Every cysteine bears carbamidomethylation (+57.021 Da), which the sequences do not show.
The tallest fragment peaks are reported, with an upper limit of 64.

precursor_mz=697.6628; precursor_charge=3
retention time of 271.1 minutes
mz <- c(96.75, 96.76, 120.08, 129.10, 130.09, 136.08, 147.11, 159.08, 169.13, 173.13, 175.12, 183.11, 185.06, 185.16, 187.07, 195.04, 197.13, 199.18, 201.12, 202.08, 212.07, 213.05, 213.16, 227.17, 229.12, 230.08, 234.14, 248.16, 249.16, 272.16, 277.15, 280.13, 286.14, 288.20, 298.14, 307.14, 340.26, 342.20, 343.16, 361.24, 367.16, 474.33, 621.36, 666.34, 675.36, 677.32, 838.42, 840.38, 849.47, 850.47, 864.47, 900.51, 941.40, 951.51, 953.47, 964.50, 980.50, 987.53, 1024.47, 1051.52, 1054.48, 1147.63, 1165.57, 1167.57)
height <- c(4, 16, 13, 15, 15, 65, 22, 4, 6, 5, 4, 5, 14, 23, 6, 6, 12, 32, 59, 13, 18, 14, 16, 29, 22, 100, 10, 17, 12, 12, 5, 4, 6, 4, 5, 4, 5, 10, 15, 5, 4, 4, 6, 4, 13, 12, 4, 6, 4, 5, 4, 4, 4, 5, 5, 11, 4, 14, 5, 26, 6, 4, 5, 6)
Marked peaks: y1 147.11 | y2 234.14 | y7 675.36 | y8 838.42 | y9 951.51 | y11 1147.63 | b2 277.15 | y1-H2O 129.10 | y1-NH3 130.09 | y5-H2O^2 272.16 | a2 249.16 | int. GLD 286.14 | imm. Y 136.08
Peptide call: YLDNDCYPVIYGGLDVSK, 0.90
Monoisotopic mass: 2089.9667 Da | Precursor error: -0.0 ppm | Backbone bonds with an ion: 7 of 17 | Source protein: Aldehyde dehydrogenase (TRIADDRAFT_59449, B3S5R6) | Neutral mass: 2089.967 Da | Order not fixed by the main ion series: Y1-L2, D3-Y7, P8-V9, G12-V16
Probable co-eluting peptide: DNLSDDIM[+15.9949]LLTK (2+), giving b2 230.08 | y2 248.16 | b3 343.16 | y3 361.24 | y4 474.33 | y5 621.36 | y7 849.47 | y8 964.50 | y9 1051.52

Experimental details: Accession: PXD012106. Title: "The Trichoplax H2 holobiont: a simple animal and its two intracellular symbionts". This one is from Trichoplax sp. H2. Sample conditions: material: whole animals. The digestion used trypsin. Mass spectrometer Q Exactive, fragmentation HCD.